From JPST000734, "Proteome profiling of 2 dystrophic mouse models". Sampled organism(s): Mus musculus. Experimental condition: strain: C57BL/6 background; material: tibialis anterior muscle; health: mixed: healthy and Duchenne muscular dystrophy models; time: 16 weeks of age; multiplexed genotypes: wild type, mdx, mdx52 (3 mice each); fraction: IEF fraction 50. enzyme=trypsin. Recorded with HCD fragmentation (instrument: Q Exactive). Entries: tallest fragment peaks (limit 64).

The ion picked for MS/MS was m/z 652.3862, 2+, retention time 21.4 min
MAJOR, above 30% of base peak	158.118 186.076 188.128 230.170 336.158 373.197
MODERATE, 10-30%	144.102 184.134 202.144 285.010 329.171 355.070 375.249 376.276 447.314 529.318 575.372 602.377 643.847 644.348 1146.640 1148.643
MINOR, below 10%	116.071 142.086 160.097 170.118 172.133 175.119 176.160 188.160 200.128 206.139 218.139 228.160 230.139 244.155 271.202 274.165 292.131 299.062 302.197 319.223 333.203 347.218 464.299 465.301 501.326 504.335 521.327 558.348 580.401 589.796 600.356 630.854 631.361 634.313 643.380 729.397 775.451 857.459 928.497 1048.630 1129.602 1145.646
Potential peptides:
* [TMT6plex]-AK[Succinyl]AEQAK[TMT6plex] (low)
Neutral mass: 1302.758 Da
Fragment assignments: 230.170: tag ion, 376.276: y(1), 447.314: y(2), 501.326: a(2), 529.318: b(2), 558.348: y(3)-NH3, 575.372: y(3), 600.356: b(3), 643.380: precursor-H2O^2+, 729.397: b(4), 775.451: y(5), 857.459: b(5), 928.497: b(6)